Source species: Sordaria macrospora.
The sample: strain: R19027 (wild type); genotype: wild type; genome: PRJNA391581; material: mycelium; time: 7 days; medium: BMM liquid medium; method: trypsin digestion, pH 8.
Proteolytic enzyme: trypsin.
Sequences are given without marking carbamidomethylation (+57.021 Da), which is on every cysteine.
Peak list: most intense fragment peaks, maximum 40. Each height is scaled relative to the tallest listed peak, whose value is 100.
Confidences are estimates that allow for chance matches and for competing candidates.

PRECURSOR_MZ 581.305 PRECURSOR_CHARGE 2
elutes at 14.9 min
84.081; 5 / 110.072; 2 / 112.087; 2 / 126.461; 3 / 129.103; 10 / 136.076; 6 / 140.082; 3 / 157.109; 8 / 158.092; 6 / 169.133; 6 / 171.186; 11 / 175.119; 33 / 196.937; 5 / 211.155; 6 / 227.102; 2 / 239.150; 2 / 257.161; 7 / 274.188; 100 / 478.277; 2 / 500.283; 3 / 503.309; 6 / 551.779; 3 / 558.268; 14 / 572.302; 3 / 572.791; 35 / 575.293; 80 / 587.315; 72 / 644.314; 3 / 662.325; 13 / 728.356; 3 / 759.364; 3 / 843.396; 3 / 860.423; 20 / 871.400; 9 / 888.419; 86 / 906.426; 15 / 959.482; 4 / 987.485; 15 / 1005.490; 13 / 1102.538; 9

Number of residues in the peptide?
It has 10 residues.

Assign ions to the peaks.
y1: 175.119
y2: 274.188
y4: 500.283
y5: 587.315
y8: 906.426
y9: 1005.490
b5: 575.293
b6: 662.325
b8: 888.419
b9: 987.485
y1-H2O: 157.109
y1-NH3: 158.092
y2-NH3: 257.161
b2-NH3: 239.150
b5-NH3: 558.268
b6-H2O: 644.314
b8-NH3: 871.400
a8: 860.423
p-H2O²⁺: 572.302
p-NH3²⁺: 572.791
int(PE): 227.102
R-NH3 immonium: 112.087

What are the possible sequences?
RVFGDSPEVR (99%)

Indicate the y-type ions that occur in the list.
y1, y2, y4, y5, y8 and y9.

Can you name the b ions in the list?
b5, b6, b8 and b9.